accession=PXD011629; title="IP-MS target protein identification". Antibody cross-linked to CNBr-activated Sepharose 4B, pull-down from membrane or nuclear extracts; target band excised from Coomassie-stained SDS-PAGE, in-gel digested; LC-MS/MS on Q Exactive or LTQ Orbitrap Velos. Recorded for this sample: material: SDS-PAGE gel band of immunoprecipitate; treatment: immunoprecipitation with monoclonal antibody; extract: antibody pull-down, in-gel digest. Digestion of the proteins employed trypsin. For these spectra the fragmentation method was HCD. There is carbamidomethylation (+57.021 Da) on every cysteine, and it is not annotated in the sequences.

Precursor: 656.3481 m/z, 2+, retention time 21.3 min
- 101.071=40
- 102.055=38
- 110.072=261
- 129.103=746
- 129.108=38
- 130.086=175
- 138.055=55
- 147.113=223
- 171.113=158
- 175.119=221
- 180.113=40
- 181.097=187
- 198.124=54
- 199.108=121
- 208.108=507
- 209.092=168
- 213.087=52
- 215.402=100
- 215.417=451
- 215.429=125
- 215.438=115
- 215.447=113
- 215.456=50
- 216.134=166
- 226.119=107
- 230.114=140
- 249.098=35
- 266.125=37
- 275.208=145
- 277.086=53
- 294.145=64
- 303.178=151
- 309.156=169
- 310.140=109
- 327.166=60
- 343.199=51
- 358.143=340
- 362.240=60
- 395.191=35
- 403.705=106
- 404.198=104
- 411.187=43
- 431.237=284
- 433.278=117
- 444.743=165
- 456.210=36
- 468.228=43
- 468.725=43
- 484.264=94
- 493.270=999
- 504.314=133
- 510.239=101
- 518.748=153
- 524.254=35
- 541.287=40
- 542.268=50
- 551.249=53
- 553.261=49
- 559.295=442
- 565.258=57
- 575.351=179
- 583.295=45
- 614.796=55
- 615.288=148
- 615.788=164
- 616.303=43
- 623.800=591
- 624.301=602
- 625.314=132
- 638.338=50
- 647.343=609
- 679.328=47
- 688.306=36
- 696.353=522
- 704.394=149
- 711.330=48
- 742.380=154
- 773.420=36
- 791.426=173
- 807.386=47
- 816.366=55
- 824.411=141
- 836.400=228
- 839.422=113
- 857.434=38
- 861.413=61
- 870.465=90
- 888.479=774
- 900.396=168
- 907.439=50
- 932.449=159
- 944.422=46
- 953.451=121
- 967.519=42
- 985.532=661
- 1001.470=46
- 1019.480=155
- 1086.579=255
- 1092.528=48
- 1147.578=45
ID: QPTPPSEAAASKK, 99%
PTMs: none
Formula: C56H94N16O20
Calculated mass: 1310.6830 Da
Explained intensity: 53%
Cleavages seen: 11 of 12
Protein's organism: Homo sapiens
Measured neutral mass: 1310.682 Da
Assigned peaks: y10++ 493.27 | y9+ 888.48 | y1-H2O+ 129.10 | y10+ 985.53 | prec-H2O++ 647.34 | b2-H2O+ 208.11 | y11+ 1086.58 | y1+ 147.11 | internal PT-H2O 181.10 | y6+ 575.35 | y1-NH3+ 130.09 | y8+ 791.43 | b3-H2O+ 309.16 | b2-NH3+ 209.09 | internal SK 216.13 | y9++ 444.74 | b10-H2O+ 932.45 | internal PT-CO 171.11 | b11-H2O+ 1019.48 | y7+ 704.39 | y2+ 275.21 | internal AAS 230.11 | y5+ 504.31 | internal PT 199.11 | y4+ 433.28 | b3-NH3+ 310.14 | b2+ 226.12 | y10-H2O++ 484.26 | y9-H2O+ 870.47 | b9-H2O+ 861.41 | b3+ 327.17 | y3+ 362.24 | a2+ 198.12 | internal PPSEAA 553.26 | b12-H2O+ 1147.58 | b12++ 583.30 | internal PPSE 411.19 | y10-H2O+ 967.52 | a1+ 101.07 | immonium E 102.06 | internal PSEAA 456.21 | y8-H2O+ 773.42